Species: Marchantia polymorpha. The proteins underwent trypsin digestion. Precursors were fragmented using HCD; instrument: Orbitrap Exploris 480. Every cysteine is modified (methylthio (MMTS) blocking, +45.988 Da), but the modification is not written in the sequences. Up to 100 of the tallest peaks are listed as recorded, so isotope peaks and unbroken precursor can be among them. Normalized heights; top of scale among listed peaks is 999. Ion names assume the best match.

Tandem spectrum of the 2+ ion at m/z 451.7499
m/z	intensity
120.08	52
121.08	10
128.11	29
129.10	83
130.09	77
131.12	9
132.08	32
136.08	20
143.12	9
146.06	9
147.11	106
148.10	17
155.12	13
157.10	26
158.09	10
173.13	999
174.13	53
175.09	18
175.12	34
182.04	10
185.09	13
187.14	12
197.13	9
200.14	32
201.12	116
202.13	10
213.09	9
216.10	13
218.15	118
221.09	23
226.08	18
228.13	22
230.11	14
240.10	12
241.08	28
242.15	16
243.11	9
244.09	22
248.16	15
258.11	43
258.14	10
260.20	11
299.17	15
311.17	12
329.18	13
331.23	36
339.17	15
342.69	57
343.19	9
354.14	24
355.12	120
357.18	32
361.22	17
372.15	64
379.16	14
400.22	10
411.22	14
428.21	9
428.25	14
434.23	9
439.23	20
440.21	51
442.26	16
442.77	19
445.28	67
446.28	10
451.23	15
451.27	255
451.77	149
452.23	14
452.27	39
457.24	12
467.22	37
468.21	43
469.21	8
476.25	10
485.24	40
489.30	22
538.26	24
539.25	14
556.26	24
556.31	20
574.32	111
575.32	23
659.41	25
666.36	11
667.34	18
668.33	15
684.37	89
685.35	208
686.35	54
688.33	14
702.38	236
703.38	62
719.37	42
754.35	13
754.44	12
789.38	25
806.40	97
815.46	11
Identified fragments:
y1 +K	147.11
y2 +A	218.15
y3 +L	331.23
y4 +N	445.28
y5 +E	574.32
y6 +Q	702.38
y7 +L	815.46
b2 +SL	201.12
b3 +Q	329.18
b6 +ENL	685.35
y1-H2O	129.10
y1-NH3	130.09
y2-H2O	200.14
y4-NH3	428.25
y5-H2O	556.31
y6-H2O	684.37
y6-H2O++	342.69
b3-H2O	311.17
b4-H2O	440.21
b6-H2O	667.34
b6-NH3	668.33
a2	173.13
int. EN-CO	216.10
int. EN-H2O	226.08
int. NL	228.13
int. QE-CO	230.11
int. QE-H2O	240.10
int. LQ	242.15
int. EN	244.09
int. QE	258.11
int. NLA	299.17
int. ENL-H2O	339.17
int. QEN-H2O	354.14
int. ENL	357.18
int. QEN	372.15
int. ENLA	428.21
int. LQEN	485.24
a2 M+1	174.13
b2 M+1	202.13
y6-H2O++ M+1	343.19
y4 M+1	446.28
y5 M+1	575.32
b6 M+1	686.35
y6 M+1	703.38
Matches:
1. SLQENLAK: 0.99
Mods: none
Explained intensity: 66%
Bonds covered: 7 of 7
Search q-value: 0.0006
Measured neutral mass: 901.485 Da
Peptide ends: one end was not made by the enzyme